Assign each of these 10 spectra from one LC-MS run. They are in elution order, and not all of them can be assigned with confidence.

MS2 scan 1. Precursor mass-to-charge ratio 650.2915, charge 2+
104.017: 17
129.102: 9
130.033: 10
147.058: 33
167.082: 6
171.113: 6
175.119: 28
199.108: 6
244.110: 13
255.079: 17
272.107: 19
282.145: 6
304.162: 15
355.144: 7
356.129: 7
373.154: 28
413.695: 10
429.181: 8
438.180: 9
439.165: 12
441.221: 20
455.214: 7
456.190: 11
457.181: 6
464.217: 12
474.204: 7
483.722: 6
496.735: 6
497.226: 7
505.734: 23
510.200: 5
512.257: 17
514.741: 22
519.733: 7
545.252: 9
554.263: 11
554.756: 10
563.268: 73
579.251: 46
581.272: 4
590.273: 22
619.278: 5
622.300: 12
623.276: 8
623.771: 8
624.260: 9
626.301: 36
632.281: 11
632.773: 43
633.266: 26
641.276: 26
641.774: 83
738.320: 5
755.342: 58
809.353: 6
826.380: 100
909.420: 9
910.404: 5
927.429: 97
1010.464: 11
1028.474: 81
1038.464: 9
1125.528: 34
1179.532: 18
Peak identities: y1 +R (175.119), y2 +E (304.162), y3 +H (441.221), y4 +A (512.257), y5 +N (626.301), y6 +E (755.342), y7 +A (826.380), y7^2+ (413.695), y8 +T (927.429), y8^2+ (464.217), y9 +T (1028.474), y9^2+ (514.741), y10 +P (1125.528), y10^2+ (563.268), b2 +C[+71.0371]P (272.107), b3 +T (373.154), b4 +T (474.204), y6-NH3 (738.320), y7-NH3 (809.353), y8-H2O (909.420), y8-NH3 (910.404), y8-H2O^2+ (455.214), y9-H2O (1010.464), y9-H2O^2+ (505.734), y10-H2O^2+ (554.263), y10-NH3^2+ (554.756), b3-H2O (355.144), b4-H2O (456.190), a1 (147.058), a2 (244.110), precursor-NH3^2+ (641.774), int PT-CO (171.113), int PT (199.108)
Peptide matches:
- C[+71.0371]PTTAENAHER (90%)

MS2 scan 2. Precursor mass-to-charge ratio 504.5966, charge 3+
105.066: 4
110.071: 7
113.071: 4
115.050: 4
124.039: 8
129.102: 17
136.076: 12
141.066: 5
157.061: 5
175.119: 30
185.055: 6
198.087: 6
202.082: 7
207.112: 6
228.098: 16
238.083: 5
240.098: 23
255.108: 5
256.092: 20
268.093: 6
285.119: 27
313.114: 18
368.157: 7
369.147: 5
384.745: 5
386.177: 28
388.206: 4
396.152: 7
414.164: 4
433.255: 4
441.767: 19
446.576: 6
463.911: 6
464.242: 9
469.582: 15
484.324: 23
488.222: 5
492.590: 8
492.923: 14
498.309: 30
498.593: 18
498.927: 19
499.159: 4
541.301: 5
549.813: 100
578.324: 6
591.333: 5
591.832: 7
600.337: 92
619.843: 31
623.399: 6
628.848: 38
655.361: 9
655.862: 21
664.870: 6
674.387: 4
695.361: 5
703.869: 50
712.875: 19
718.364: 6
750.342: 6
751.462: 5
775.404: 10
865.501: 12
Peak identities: no ion series assigned
Peptide matches: not identified

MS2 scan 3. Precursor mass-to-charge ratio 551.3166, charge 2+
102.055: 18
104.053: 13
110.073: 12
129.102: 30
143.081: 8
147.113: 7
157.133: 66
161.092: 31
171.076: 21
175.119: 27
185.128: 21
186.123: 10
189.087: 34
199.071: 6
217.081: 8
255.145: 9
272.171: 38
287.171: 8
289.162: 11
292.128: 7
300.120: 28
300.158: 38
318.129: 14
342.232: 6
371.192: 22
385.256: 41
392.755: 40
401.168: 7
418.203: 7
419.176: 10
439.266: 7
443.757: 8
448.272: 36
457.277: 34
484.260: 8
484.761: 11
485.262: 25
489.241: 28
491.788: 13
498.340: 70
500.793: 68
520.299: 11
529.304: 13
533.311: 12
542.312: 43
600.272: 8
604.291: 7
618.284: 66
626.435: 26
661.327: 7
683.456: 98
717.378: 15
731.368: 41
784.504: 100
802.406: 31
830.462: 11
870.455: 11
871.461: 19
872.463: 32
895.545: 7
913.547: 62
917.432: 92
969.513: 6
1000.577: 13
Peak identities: y1 +R (175.119), y2 +P (272.171), y3 +L (385.256), y4 +I (498.340), y5 +K (626.435), y6 +G (683.456), y6^2+ (342.232), y7 +T (784.504), y7^2+ (392.755), y8 +E (913.547), y8^2+ (457.277), y9 +S (1000.577), y9^2+ (500.793), b2 +TS (189.087), b3 +E (318.129), b4 +T (419.176), b6 +GK (604.291), b7 +I (717.378), b8 +L (830.462), y2-NH3 (255.145), y8-H2O^2+ (448.272), y9-H2O^2+ (491.788), b2-H2O (171.076), b3-H2O (300.120), b4-H2O (401.168), a2 (161.092), precursor-H2O^2+ (542.312), int GK (186.123), int SE-H2O (199.071), int SE (217.081), int TGK (287.171), E immonium (102.055)
Peptide matches:
- TSETGKILPR (99%)

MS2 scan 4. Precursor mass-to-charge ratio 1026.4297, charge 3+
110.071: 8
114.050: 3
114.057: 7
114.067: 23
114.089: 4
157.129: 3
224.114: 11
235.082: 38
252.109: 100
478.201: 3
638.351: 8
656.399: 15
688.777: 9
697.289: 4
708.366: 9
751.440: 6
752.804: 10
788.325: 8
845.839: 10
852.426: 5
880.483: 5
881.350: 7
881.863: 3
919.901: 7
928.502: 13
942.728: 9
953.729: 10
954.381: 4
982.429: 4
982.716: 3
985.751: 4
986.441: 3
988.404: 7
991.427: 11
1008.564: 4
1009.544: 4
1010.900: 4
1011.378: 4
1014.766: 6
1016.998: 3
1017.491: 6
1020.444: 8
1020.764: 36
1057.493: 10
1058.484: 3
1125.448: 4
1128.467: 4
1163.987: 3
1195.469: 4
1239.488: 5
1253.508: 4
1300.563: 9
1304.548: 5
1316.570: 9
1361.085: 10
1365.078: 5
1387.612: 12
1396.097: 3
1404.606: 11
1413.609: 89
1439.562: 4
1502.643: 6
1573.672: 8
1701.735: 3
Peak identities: y6 (708.366), y8 +YD (986.441), y9 +A (1057.493), y12 +GSD (1316.570), y13 +A (1387.612), y14 +D (1502.643), y15 +A (1573.672), y16 +Q (1701.735), y17^2+ +H (919.901), y22^2+ (1128.467), y23^2+ +A (1163.987), y26^2+ +GSE (1300.563), y27^2+ +E (1365.078), y28^2+ +P (1413.609), y28^3+ (942.728), b2 +NH (252.109), b4 +PE (478.201), b13 (1239.488), b14^2+ +H (688.777), b15^2+ +Q (752.804), b16^2+ +A (788.325), b17^2+ +D (845.839), b18^2+ +A (881.350), b21^2+ +GSD (1010.900), y28-H2O^2+ (1404.606), b2-NH3 (235.082), a2 (224.114), precursor-NH3^3+ (1020.764), H immonium (110.071)
Peptide matches:
- NHPEGSEASGSGEHQADAGSDAYDRDFALS (90%)

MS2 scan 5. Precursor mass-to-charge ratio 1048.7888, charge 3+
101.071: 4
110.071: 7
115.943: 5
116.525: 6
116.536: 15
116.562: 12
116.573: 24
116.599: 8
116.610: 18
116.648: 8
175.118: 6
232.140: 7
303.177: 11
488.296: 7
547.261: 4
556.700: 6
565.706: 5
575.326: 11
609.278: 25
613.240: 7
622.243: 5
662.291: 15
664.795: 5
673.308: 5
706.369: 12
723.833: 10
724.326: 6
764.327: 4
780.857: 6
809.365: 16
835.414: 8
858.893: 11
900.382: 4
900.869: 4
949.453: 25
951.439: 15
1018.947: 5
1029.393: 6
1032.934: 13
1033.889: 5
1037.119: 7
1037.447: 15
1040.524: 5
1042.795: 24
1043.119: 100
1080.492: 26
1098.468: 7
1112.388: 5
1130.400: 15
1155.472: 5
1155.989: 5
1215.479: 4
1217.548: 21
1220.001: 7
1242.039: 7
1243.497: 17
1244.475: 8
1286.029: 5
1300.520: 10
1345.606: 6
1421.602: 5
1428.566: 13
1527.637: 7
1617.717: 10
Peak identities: y1 +R (175.118), y2 +G (232.140), y2^2+ (116.573), y3 +A (303.177), y5 +GK (488.296), y6 +S (575.326), y7 +M (706.369), y8 +E (835.414), y9 +N (949.453), y10 +M (1080.492), y23^2+ (1242.039), b4 (547.261), b5 +D (662.291), b18^2+ (1032.934), b19^2+ +M (1098.468), b20^2+ +N (1155.472), b21^2+ +E (1220.001), b25^2+ (1421.602), precursor-H2O^3+ (1042.795), precursor-NH3^3+ (1043.119), Q immonium (101.071), H immonium (110.071)
Peptide matches:
- RFNEDCYCTIGQVGNT[-18.0106]QH[+15.9949]MNEMSGKAGR (35%)

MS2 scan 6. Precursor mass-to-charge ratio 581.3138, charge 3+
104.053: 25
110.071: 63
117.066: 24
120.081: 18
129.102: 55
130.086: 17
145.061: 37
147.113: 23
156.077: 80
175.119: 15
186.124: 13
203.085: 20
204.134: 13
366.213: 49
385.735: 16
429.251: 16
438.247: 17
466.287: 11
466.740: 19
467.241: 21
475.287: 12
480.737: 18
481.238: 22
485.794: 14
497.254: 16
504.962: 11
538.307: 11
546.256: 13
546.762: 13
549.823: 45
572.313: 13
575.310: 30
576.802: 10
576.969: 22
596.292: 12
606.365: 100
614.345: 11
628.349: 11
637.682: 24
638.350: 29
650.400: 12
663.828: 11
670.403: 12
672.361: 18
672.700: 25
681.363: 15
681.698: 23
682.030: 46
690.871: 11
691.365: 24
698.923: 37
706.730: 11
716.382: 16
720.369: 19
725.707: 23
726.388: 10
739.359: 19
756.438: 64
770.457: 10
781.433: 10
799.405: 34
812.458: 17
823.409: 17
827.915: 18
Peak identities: y1 +R (175.119), y7 (770.457), y7^2+ (385.735), y8^2+ +S (429.251), y9^2+ +L (485.794), y10^2+ +Q (549.823), y11^2+ +L (606.365), y13^2+ +GK (698.923), y13^3+ (466.287), y14^2+ +D (756.438), y15^3+ +T (538.307), a2 (203.085), precursor-H2O^3+ (575.310)
Peptide matches:
- [+26.0157]-CTDGKLQLSPIAGTRR (70%)

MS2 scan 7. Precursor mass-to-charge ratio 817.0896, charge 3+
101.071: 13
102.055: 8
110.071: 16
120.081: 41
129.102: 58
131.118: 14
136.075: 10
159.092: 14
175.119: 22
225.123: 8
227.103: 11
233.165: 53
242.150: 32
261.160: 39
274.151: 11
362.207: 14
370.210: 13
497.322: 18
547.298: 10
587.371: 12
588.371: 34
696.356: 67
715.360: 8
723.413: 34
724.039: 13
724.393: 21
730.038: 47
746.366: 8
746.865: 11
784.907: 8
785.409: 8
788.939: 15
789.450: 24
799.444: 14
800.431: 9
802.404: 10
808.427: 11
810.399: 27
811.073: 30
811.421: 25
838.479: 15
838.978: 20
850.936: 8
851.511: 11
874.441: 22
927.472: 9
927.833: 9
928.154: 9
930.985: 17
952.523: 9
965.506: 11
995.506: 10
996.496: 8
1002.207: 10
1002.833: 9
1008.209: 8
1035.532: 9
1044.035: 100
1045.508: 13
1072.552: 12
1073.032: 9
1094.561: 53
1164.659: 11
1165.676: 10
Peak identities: y1 +R (175.119), y4 +ERS (547.298), y4^2+ (274.151), y13^2+ (746.366), y14^2+ +Q (810.399), y15^2+ +K (874.441), y16^2+ +L (930.985), y17^2+ +E (995.506), y18^2+ +P (1044.035), y18^3+ (696.356), y19^2+ +T (1094.561), y19^3+ (730.038), b2 +FI (261.160), b3 +T (362.207), y18-NH3^2+ (1035.532), a2 (233.165), precursor-NH3^3+ (811.073), int LGA (242.150), Q immonium (101.071), E immonium (102.055), F immonium (120.081), y13^2+ isotope (746.865)
Peptide matches:
- FITPELKQMENTILGADERSR isolated at M+1 (90%)

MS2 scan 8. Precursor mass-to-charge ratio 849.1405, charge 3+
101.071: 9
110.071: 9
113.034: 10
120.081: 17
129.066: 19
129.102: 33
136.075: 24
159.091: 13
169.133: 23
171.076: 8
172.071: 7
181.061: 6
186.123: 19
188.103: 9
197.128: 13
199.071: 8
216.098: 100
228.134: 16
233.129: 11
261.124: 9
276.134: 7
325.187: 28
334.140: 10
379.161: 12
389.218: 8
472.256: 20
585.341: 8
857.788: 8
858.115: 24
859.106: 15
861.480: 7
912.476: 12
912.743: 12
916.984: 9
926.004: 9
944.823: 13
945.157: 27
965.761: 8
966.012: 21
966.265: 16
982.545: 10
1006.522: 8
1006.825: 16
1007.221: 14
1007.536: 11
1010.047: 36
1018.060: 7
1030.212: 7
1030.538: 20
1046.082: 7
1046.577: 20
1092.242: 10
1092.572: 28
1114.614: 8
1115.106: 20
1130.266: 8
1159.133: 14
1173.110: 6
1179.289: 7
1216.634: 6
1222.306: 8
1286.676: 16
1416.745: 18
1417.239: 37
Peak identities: y18^2+ (1010.047), y21^2+ +ANL (1159.133), b2 +VQ (228.134), b18^2+ (1007.536), y20-H2O^2+ (1114.614), y20-NH3^2+ (1115.106), Q immonium (101.071), F immonium (120.081), Y immonium (136.075)
Peptide matches:
- VQANLPNADYLLRPGMFIIATAR isolated at M+1 (50%)

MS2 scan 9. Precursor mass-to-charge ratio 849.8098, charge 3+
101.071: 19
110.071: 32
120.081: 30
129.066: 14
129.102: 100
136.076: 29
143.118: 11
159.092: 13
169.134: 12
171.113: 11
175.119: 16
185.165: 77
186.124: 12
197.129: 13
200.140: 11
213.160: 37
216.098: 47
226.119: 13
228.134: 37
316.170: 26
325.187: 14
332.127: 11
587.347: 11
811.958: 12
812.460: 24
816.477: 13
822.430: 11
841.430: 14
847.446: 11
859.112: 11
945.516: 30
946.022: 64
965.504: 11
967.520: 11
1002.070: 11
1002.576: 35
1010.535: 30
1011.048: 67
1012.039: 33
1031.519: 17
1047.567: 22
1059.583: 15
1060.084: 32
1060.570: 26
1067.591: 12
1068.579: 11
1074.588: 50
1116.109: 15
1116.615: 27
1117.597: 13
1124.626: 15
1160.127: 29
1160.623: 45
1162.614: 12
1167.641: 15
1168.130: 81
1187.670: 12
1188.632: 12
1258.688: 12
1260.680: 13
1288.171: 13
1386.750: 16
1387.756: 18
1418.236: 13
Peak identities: y1 +R (175.119), y10 (1074.588), y11 +L (1187.670), y12 +A (1258.688), y13 +Q (1386.750), y15^2+ +HV (811.958), y18^2+ +PGL (945.516), y19^2+ +L (1002.070), y20^2+ +D (1059.583), y21^2+ +I (1116.109), y22^2+ +C (1167.641), b2 +LV (213.160), b3 +C (316.170), b16-NH3^2+ (812.460), a2 (185.165), int CID (332.127), Q immonium (101.071), H immonium (110.071), y18^2+ isotope (946.022), y19^2+ isotope (1002.576), y20^2+ isotope (1060.084), y21^2+ isotope (1116.615), y13 isotope (1387.756)
Peptide matches:
- LVCIDLPGLHVQALPATELITSSR isolated at M+1 (90%)

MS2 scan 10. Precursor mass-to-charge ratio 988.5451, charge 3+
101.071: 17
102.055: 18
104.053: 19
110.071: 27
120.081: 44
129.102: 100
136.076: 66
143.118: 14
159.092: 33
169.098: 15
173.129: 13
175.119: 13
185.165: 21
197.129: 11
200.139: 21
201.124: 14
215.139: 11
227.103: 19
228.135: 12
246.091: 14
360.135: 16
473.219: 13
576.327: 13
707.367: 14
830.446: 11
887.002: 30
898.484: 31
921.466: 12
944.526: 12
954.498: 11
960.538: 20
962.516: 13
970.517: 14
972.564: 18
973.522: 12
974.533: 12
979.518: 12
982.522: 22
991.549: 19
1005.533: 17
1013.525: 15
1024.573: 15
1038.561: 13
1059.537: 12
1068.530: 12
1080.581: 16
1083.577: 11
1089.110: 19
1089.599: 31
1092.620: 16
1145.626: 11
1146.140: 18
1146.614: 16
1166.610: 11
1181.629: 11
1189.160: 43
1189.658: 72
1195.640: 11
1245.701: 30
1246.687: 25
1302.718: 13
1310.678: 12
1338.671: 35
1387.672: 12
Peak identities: y17^2+ (960.538), y18^2+ +Q (1024.573), y19^2+ +E (1089.110), y20^2+ +I (1145.626), y21^2+ +S (1189.160), y22^2+ +L (1245.701), y25^3+ +NNL (944.526), b2 +MN (246.091), b3 +N (360.135), b4 +L (473.219), y1-H2O (129.102), y3-NH3^2+ (200.139), y19-NH3^2+ (1080.581), precursor-NH3^3+ (982.522), Q immonium (101.071), E immonium (102.055), M immonium (104.053), H immonium (110.071), y21^2+ isotope (1189.658)
Peptide matches:
- MNNLLSIEQLTGDEIRDLLALGHRLK isolated at M+1 (90%)

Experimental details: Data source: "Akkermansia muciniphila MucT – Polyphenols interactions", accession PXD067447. In terms of species, the sample is from Akkermansia muciniphila ATCC BAA-835. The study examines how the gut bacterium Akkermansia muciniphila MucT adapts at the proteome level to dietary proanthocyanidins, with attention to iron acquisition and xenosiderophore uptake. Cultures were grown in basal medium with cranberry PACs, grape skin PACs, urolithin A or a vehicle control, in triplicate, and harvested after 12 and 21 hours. The proteins underwent trypsin digestion. Acquisition details: instrument Orbitrap Exploris 480, fragmentation HCD.